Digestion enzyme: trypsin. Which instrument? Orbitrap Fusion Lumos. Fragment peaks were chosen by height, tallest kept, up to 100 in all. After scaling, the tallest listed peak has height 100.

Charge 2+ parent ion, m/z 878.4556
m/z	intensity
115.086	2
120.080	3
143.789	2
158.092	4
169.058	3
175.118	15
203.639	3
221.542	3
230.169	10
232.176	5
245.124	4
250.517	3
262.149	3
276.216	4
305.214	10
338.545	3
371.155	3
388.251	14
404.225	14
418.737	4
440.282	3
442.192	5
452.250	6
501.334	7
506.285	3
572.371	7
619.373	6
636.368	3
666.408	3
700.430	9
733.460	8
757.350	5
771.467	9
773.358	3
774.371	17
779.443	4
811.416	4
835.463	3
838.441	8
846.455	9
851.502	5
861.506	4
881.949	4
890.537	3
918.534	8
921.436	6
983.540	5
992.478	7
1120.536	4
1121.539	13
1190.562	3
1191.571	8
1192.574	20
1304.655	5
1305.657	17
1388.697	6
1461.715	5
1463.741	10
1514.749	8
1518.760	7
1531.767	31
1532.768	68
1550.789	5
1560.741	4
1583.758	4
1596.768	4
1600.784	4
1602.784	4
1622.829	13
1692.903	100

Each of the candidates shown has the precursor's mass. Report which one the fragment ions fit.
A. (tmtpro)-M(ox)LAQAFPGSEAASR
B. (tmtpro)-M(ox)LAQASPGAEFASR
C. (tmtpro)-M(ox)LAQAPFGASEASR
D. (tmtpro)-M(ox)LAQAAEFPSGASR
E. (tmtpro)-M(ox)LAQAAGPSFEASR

Selected: A, (tmtpro)-M(ox)LAQAFPGSEAASR.

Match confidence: firm, 99%
Assigned peaks:
175.12  y1+
262.15  y2+
404.23  y4+
774.37  y8+
921.44  y9+
992.48  y10+
1120.54  y11+
1191.57  y12+
1304.66  y13+
452.25  b1+
636.37  b3+
835.46  b5+
158.09  y1-NH3+
245.12  y2-NH3+
757.35  y8-NH3+
501.33  b2-CH4SO+
572.37  b3-CH4SO+
700.43  b4-CH4SO+
771.47  b5-CH4SO+
918.53  b6-CH4SO+
846.46  prec-CH4SO++
120.08  imm F
305.21  tag ion